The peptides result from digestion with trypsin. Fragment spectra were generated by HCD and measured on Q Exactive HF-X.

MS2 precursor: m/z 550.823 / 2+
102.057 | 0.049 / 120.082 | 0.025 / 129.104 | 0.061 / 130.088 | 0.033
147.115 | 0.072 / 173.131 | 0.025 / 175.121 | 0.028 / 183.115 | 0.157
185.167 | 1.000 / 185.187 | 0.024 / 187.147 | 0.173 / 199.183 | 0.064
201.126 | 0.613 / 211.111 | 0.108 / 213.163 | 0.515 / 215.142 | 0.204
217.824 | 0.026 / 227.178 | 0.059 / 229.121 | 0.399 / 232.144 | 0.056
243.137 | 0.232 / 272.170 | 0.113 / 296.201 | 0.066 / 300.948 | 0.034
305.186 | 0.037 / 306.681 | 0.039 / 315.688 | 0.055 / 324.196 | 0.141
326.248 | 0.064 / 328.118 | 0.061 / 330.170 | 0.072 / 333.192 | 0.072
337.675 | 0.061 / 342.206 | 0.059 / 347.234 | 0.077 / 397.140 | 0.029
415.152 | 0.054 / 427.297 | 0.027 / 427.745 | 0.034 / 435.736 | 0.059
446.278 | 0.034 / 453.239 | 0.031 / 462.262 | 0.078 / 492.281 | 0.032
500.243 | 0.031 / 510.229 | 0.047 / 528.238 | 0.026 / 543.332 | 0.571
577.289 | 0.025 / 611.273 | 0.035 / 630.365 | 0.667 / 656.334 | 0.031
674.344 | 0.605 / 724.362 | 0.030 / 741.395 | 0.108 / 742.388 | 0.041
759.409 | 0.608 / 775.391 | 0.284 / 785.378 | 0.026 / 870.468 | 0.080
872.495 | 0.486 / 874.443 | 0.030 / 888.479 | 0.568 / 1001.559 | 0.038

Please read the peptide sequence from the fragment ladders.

From precursor m/z 550.823 and charge 2+, the neutral mass comes to 1099.631 Da.

From the C-terminus, the y series, with water plus one proton (19.018) as its origin:
y1 147.115: +128.097 = K
y3 347.234: +200.119 = a gap (could be L/I + S, or T + V, in either order)
y4 462.262: +115.028 = D
y5 577.289: +115.027 = D
y6 674.344: +97.055 = P
y7 775.391: +101.047 = T
y8 888.479: +113.088 = L/I
y9 1001.559: +113.080 = L/I
What is left from the last y ion to MH+: 99.08 = V

b ladder (N-terminus first), start = proton (1.007):
b2 213.163: +212.156 = a gap (could be L/I + V, in either order)
b3 326.248: +113.085 = L/I
b4 427.297: +101.049 = T

So far the sequence reads VLLTPDD[200.119]K, with masses in place of the unread parts. L stands for leucine or isoleucine, which have the same mass.

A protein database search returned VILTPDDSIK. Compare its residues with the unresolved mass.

200.119 Da is SI, whose residues add up to 200.116.
The whole peptide comes to 1099.612 Da, against 1099.631 measured.

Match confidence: 0.99
Assignments: 129.104 y1-H2O | 130.088 y1-NH3 | 147.115 y1 | 185.167 a2 | 213.163 b2 | 326.248 b3 | 328.118 internal PDD | 337.675 y6++ | 347.234 y3 | 415.152 internal PDDS | 427.297 b4 | 435.736 y8-H2O++ | 462.262 y4 | 492.281 y9-H2O++ | 528.238 internal PDDSI | 577.289 y5 | 656.334 y6-H2O | 674.344 y6 | 775.391 y7 | 870.468 y8-H2O | 888.479 y8 | 1001.559 y9
Further peaks fit a co-eluting peptide: EVIESPLTGR (2+), giving 175.121 y1 | 229.121 b2 | 232.144 y2 | 333.192 y3 | 342.206 b3 | 446.278 y4 | 543.332 y5 | 630.365 y6 | 759.409 y7 | 872.495 y8